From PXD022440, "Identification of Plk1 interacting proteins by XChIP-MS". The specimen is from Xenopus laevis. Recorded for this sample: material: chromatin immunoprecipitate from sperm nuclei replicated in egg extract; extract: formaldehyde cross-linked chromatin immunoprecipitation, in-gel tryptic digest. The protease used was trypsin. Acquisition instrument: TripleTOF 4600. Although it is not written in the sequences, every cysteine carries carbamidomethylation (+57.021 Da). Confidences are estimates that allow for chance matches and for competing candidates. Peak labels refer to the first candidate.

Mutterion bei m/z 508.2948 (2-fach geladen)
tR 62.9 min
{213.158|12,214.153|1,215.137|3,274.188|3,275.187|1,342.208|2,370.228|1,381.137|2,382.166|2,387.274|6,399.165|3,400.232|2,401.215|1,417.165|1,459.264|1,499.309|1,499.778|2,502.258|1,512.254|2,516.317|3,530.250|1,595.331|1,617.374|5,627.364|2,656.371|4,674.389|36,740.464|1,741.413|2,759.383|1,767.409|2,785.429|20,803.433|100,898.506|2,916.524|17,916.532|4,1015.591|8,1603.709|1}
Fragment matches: [(213.158, "b(2)"), (274.188, "y(2)"), (342.208, "b(3)"), (387.274, "y(3)"), (417.165, "internal EGTE"), (499.778, "prec-NH3 2+"), (516.317, "y(4)"), (617.374, "y(5)"), (656.371, "y(6)-H2O"), (674.389, "y(6)"), (785.429, "y(7)-H2O"), (803.433, "y(7)"), (898.506, "y(8)-H2O"), (916.524, "y(8)"), (1015.591, "prec")]
Best candidate: VLEGTEIVR
ID confidence: confident, 99%
Molecular formula: C44H78N12O15
Error: +4.0 ppm
Backbone bonds with an ion: 7 of 8
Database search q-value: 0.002
Protein's organism: Xenopus laevis